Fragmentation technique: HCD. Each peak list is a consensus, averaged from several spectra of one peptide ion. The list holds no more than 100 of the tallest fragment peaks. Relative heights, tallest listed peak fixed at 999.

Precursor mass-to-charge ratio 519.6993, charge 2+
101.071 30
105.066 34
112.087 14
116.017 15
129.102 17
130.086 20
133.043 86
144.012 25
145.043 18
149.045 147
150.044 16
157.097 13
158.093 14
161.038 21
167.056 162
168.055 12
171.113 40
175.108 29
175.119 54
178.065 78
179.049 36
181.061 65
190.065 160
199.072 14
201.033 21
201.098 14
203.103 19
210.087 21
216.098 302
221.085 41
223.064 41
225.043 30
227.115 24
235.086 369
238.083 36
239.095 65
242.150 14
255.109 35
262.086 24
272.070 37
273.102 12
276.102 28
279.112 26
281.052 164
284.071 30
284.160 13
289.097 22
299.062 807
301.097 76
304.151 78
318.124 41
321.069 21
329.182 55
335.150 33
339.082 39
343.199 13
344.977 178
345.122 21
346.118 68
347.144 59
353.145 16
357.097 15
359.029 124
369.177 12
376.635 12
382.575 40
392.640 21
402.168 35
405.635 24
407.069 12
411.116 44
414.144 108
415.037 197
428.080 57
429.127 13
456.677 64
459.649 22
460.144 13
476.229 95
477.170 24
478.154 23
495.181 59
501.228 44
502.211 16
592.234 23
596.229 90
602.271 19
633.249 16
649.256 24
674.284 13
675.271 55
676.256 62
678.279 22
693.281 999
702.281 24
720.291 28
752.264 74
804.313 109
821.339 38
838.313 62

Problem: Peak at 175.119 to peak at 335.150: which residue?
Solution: That is a gap of 160.031, so it matches cysteine (C) with carbamidomethylation (residue mass 160.031).

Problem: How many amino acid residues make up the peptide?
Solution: 8 residues.

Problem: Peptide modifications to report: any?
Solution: Modified: yes (carbamidomethylation on C2, carbamidomethylation on C6 and carbamidomethylation on C7).

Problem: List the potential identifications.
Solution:
  GC[Carbamidomethyl]QPTC[Carbamidomethyl]C[Carbamidomethyl]R	very strong

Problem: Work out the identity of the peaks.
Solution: y1 at 175.119; y2 at 335.150; y3 at 495.181; y4 at 596.229; y5 at 693.281; y5²⁺ at 347.144; y6 at 821.339; b3 at 346.118; y1-NH3 at 158.093; y3-H2O at 477.170; y3-NH3 at 478.154; y5-H2O at 675.271; y5-NH3 at 676.256; y6-NH3 at 804.313; y6-H2O²⁺ at 402.168; a2 at 190.065; a3 at 318.124; imm Q at 101.071; imm R-NH3 at 112.087; imm C(cam) at 133.043

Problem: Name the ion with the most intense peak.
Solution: Peak at m/z 693.281, assigned y5: the last 5 residues (PTCCR), charge 1+.